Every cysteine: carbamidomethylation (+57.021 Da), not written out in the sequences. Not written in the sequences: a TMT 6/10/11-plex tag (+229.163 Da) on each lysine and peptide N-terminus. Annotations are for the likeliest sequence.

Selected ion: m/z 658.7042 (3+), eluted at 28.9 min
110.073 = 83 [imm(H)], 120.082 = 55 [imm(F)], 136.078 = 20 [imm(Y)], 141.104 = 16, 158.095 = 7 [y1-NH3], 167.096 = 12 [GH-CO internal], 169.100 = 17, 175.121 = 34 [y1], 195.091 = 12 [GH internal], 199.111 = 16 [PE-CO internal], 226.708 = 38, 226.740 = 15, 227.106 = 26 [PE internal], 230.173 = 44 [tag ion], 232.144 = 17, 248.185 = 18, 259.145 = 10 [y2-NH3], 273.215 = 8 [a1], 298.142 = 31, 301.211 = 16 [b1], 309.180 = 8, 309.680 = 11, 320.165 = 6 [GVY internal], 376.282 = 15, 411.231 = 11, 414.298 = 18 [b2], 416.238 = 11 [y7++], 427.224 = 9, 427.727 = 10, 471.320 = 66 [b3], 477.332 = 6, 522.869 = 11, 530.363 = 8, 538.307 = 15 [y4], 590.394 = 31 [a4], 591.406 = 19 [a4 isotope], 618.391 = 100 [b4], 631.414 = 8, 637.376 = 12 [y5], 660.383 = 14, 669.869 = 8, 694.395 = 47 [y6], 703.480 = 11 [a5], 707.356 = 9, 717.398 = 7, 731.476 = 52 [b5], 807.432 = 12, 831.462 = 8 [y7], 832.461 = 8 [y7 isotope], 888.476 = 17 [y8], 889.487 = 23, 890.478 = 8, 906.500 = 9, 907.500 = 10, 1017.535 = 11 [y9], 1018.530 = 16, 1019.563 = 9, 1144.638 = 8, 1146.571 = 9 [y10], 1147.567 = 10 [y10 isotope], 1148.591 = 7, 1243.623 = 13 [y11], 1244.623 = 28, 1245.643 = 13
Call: ALGFLPEEGHGVYVTR, 99%
Mass error: +16.9 ppm
Explained intensity: 65%
Backbone bonds with an ion: 13 of 15
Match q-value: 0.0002
Measured neutral mass: 1973.091 Da
Residues the ladder does not order: Y13-T15

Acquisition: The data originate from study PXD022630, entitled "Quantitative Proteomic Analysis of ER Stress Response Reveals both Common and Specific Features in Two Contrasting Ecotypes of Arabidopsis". The biological source of the sample is Arabidopsis thaliana. Conditions of this sample: material: whole seedlings. Digest: trypsin. Instrument: Q Exactive; fragmentation: HCD.